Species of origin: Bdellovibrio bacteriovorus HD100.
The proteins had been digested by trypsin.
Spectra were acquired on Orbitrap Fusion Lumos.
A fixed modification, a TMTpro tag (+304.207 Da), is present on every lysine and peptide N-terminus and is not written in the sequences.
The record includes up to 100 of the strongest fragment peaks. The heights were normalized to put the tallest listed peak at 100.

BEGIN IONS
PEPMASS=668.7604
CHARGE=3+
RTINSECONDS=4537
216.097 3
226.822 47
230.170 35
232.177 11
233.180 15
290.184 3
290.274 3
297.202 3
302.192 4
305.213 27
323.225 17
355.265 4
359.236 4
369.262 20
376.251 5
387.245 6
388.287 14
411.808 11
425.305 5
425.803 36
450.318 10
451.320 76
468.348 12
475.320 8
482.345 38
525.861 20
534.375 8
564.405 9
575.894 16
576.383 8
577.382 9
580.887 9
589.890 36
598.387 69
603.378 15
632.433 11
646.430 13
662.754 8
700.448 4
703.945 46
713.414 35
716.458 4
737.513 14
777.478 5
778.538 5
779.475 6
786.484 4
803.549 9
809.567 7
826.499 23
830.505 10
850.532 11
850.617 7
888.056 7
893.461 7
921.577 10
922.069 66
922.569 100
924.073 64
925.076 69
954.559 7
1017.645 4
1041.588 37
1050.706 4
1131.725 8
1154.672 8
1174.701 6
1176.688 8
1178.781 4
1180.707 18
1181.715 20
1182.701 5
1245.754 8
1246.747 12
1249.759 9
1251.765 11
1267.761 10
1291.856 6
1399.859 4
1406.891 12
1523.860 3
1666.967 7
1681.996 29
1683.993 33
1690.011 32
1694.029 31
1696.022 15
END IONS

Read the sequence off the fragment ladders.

The precursor sits at m/z 668.7604 with charge 3+, so the neutral mass is 2003.259 Da.

From the C-terminus, the y series, with water plus one proton (19.018) as its origin:
y1 451.320: +432.302 = K(+304.21)
y2 598.387: +147.067 = F
y3 713.414: +115.027 = D
y4 826.499: +113.085 = L/I
y5 954.559: +128.060 = Q
y6 1041.588: +87.029 = S
y7 1154.672: +113.084 = L/I
y8 1267.761: +113.089 = L/I
Last y ion to MH+: 736.51 = K(+304.21) with the terminal +304.21

We read the b series from the N-terminus, starting from a proton (1.007):
b1 737.513: +736.506 = K(+304.21) with the terminal +304.21
b? 1050.706: +313.193 = a stretch of undetermined residues
b? 1178.781: +128.075 = Q
b? 1291.856: +113.075 = L/I
b? 1406.891: +115.035 = D
Remainder from the last b ion to MH+ minus water: 579.37 = possibly F + K(+304.21)

The spectrum is assigned to KLISQLDFK, calculated mass 2003.260 Da. Note that the steps do not separate L from I.

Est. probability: 99%
Identified fragments: {"cleaved tag": 305.21, "b1++": 369.26, "b2++": 425.80, "y1+": 451.32, "b3++": 482.35, "b4++": 525.86, "b5-H2O++": 580.89, "b5++": 589.89, "y2+": 598.39, "b6++": 646.43, "precursor-H2O+++": 662.75, "b7++": 703.95, "y3+": 713.41, "b1+": 737.51, "b8++": 777.48, "y4+": 826.50, "y5+": 954.56, "y6+": 1041.59, "b4+": 1050.71, "y7+": 1154.67, "b5+": 1178.78, "y8+": 1267.76, "b6+": 1291.86, "b7+": 1406.89}